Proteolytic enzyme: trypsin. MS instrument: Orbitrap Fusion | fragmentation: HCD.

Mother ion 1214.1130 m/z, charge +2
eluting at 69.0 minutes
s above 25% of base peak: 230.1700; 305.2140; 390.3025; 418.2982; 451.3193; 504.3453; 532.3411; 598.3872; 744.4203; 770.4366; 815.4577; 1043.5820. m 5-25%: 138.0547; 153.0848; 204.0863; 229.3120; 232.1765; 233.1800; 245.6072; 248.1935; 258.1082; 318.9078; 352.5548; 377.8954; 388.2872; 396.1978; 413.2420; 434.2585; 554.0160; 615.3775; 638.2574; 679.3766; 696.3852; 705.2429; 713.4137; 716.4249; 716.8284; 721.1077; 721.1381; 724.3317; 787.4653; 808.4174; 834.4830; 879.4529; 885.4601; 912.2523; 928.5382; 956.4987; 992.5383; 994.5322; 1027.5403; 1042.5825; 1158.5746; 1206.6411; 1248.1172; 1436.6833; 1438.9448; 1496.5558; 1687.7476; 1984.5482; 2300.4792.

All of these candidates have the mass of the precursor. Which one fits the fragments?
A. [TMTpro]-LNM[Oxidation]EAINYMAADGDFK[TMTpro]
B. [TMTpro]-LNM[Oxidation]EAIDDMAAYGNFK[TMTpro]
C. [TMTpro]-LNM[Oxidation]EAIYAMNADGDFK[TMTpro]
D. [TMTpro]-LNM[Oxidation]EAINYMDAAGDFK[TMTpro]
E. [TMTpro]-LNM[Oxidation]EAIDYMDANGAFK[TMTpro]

Result: A, [TMTpro]-LNM[Oxidation]EAINYMAADGDFK[TMTpro].

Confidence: 99%
Interpreted peaks: y1+ +K[TMTpro] 451.3193 | y2+ +F 598.3872 | y3+ +D 713.4137 | y4+ +G 770.4366 | y5+ +D 885.4601 | y6+ +A 956.4987 | y7+ +A 1027.5403 | y8+ +M 1158.5746 | b1+ +[TMTpro]-L 418.2982 | b2+ +N 532.3411 | b3+ +M[Oxidation] 679.3766 | b4+ +E 808.4174 | b5+ +A 879.4529 | b6+ +I 992.5383 | y3-NH3+ 696.3852 | b3-CH4SO+ 615.3775 | b4-CH4SO+ 744.4203 | b5-CH4SO+ 815.4577 | b6-CH4SO+ 928.5382 | b7-CH4SO+ 1042.5825 | a1+ 390.3025 | a2+ 504.3453 | int AAD 258.1082 | tag ion 305.2140 | b7-CH4SO+ iso1 1043.5820